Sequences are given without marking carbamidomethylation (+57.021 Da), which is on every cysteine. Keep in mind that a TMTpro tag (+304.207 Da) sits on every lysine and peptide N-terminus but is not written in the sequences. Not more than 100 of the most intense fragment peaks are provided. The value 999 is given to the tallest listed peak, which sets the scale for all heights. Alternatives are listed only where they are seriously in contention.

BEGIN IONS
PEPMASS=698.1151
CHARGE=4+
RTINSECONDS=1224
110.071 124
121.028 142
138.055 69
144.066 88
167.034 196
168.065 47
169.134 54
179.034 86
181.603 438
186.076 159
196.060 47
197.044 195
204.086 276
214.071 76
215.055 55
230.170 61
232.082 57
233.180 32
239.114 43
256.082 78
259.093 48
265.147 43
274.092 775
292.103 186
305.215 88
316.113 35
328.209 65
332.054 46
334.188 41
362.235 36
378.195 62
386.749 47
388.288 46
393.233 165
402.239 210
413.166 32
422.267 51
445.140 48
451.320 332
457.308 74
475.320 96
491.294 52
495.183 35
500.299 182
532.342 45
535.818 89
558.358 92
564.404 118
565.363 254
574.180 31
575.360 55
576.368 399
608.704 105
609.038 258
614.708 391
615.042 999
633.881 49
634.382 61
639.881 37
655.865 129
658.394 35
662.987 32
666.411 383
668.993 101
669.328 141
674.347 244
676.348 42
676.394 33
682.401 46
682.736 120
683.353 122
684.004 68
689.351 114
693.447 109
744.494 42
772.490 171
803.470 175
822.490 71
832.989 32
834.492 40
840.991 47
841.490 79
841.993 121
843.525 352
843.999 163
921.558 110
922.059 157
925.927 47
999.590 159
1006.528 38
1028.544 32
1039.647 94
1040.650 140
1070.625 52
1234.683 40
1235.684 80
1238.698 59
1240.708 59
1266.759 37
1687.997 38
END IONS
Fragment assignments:
ion	m/z
y1 +K	451.320
y2 +N	565.363
y3 +T	666.411
y4 +H	803.470
y4²⁺	402.239
y6 +PV	999.590
y6²⁺	500.299
y7 +A	1070.625
y7²⁺	535.818
y9 +PV	1266.759
y9²⁺	633.881
b1 +G	362.235
b2 +L	475.320
b3 +T	576.368
b5 +PV	772.490
b6 +A	843.525
b8 +PV	1039.647
y4-H2O²⁺	393.233
y6-H2O²⁺	491.294
b2-H2O	457.308
b3-H2O	558.358
a5	744.494
ox HexNAc fragment	138.055
ox HexNAc fragment	144.066
ox HexNAc-2H2O	168.065
ox HexNAc-H2O	186.076
ox HexNAc	204.086
ox NeuAc-H2O	274.092
ox NeuAc	292.103
Y0³⁺	614.708
Y1³⁺	682.401
Y0²⁺	921.558
HT internal	239.114
PVH internal	334.188
Imm-H	110.071
cleaved tag	305.215
y9²⁺ 13C	634.382
Y0²⁺ 13C	922.059
Potential peptides:
  GLTPVAPVHTNK with O-linked sugar of composition HexNAc1Hex1NeuAc2 (+947.323 Da); the site is not settled 90%
Precursor neutral mass: 2788.431 Da

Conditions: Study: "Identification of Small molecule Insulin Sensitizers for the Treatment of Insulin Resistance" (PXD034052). Organism of origin: Mus musculus. The sample: multiplex: pooled TMTpro-16plex channels of mixed experimental conditions. The sample was digested using trypsin. Data were collected with HCD fragmentation on Orbitrap Eclipse.